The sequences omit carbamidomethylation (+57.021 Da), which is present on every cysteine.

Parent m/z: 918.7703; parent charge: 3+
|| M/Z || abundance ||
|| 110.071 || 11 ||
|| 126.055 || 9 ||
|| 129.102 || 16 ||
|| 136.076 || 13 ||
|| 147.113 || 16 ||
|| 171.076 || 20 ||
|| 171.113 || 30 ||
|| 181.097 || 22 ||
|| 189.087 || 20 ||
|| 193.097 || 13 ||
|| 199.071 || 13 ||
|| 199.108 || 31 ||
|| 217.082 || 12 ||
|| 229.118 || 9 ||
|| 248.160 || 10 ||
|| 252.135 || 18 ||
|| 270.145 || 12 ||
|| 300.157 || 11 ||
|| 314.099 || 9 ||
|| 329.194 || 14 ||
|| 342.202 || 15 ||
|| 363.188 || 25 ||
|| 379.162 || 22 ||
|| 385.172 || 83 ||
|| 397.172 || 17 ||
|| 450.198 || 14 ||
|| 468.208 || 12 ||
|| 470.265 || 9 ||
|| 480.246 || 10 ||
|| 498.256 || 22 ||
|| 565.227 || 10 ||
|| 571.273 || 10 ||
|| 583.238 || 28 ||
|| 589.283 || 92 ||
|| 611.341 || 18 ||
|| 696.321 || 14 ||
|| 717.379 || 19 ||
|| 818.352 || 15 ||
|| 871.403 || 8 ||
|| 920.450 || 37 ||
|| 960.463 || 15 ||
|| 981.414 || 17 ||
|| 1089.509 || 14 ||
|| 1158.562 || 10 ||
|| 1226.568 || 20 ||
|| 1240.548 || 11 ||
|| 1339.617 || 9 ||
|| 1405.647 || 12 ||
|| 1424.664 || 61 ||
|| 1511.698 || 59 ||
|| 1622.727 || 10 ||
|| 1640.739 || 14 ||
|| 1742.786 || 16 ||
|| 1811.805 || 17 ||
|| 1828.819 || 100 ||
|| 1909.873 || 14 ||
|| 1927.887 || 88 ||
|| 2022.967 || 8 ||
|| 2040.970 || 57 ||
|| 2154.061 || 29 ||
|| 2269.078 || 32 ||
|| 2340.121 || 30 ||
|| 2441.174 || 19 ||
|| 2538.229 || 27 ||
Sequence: ESPTADLLVSTESPTHENEKPESEK (prob. 0.99)
Modified residues: none; Chemical formula: C115H184N30O48; Calculated monoisotopic mass: 2753.2879 Da; Mass error: +0.4 ppm; Matched intensity: 81%; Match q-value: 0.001; Neutral mass: 2753.289 Da; Stretches of unproven order: E1-S2, P14-T15, N18-E19, P21-E22, S23-E24
Identified fragments: 110.071 (immonium H); 129.102 (y1-H2O); 147.113 (y1); 171.113 (internal PT-CO); 181.097 (internal PT-H2O); 189.087 (a2); 199.071 (b2-H2O); 199.108 (internal PT); 217.082 (b2); 229.118 (internal DL); 252.135 (internal PTA-H2O); 270.145 (internal PTA); 300.157 (internal ADL); 342.202 (internal DLL); 363.188 (y3); 385.172 (internal PTAD); 397.172 (b4-H2O); 468.208 (b5-H2O); 498.256 (internal PTADL); 571.273 (y5-H2O); 583.238 (b6-H2O); 589.283 (y5); 611.341 (internal PTADLL); 696.321 (b7-H2O); 717.379 (y6); 871.403 (y15^2); 960.463 (y8); 1089.509 (y9); 1226.568 (y10); 1424.664 (y12); 1511.698 (y13); 1622.727 (y14-H2O); 1640.739 (y14); 1811.805 (y16-NH3); 1828.819 (y16); 1909.873 (y17-H2O); 1927.887 (y17); 2022.967 (y18-H2O); 2040.970 (y18); 2154.061 (y19); 2269.078 (y20); 2340.121 (y21); 2441.174 (y22); 2538.229 (y23)

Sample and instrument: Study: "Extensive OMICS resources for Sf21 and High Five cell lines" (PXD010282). The study's record names Spodoptera frugiperda and Trichoplusia ni. Sample details: strain: Sf21; material: cells; extract: tryptic peptides, high pH reversed-phase prefractionated; method: MaxQuant Andromeda peak list, HCD FTMS. Proteins were digested with trypsin. The peak lists were processed by MaxQuant, which moves fragments of known charge to their 1+ m/z.